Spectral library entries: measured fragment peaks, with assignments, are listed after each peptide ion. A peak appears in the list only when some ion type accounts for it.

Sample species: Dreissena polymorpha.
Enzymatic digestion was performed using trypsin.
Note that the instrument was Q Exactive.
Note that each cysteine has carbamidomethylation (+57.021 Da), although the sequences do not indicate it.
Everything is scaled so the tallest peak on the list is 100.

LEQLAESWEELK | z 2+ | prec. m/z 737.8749
129.102: 100% y1-H2O, 991.475: 91% y8, 147.113: 80% y1, 215.139: 77% a2, 371.189: 64% b3,
243.133: 58% b2, 791.394: 58% y6, 920.435: 56% y7, 1104.557: 45% y9, 260.197: 43% y2,
130.086: 41% y1-NH3, 607.809: 28% y10-H2O++, 159.092: 25% imm(W), 102.056: 24% imm(E), 518.287: 22% y4
Estimated confidence: 99%